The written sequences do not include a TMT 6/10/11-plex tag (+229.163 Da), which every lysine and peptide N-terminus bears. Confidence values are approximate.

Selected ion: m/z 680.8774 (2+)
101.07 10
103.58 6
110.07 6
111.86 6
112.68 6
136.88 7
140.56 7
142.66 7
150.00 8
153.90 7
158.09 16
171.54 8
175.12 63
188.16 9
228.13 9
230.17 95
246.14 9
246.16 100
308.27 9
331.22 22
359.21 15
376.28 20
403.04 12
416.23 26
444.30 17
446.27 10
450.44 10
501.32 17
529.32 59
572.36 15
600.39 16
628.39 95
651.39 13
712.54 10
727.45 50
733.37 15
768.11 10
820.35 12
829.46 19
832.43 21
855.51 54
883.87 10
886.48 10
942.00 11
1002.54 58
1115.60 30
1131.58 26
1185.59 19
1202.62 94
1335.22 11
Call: EGLVVQMEAR 0.99
Modified residues: only the fixed ones
Formula: C55[13C]4H102N15[15N]O18S
Share of listed intensity explained: 64%
Backbone bonds with an ion: 8 of 9
Observed mass: 1359.740 Da
Assignments:
101.07 10 imm Q
103.58 6 ?
110.07 6 ?
111.86 6 ?
112.68 6 ?
136.88 7 ?
140.56 7 ?
142.66 7 ?
150.00 8 ?
153.90 7 ?
158.09 16 y1-NH3
171.54 8 ?
175.12 63 y1
188.16 9 ?
228.13 9 int VQ
230.17 95 tag ion
246.14 9 ?
246.16 100 y2
308.27 9 ?
331.22 22 a1
359.21 15 b1
376.28 20 ?
403.04 12 ?
416.23 26 b2
444.30 17 ?
446.27 10 ?
450.44 10 ?
501.32 17 a3
529.32 59 b3
572.36 15 ?
600.39 16 a4
628.39 95 b4
651.39 13 ?
712.54 10 ?
727.45 50 b5
733.37 15 y6
768.11 10 ?
820.35 12 ?
829.46 19 ?
832.43 21 y7
855.51 54 b6
883.87 10 ?
886.48 10 ?
942.00 11 ?
1002.54 58 y9
1115.60 30 b8
1131.58 26 ?
1185.59 19 ?
1202.62 94 ?
1335.22 11 ?

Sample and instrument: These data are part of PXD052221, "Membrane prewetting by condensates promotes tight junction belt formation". Organism: Canis lupus familiaris. Recorded for this sample: strain: MDCK-II. Peptides were produced with trypsin as the protease. The instrument used was Orbitrap Fusion Lumos.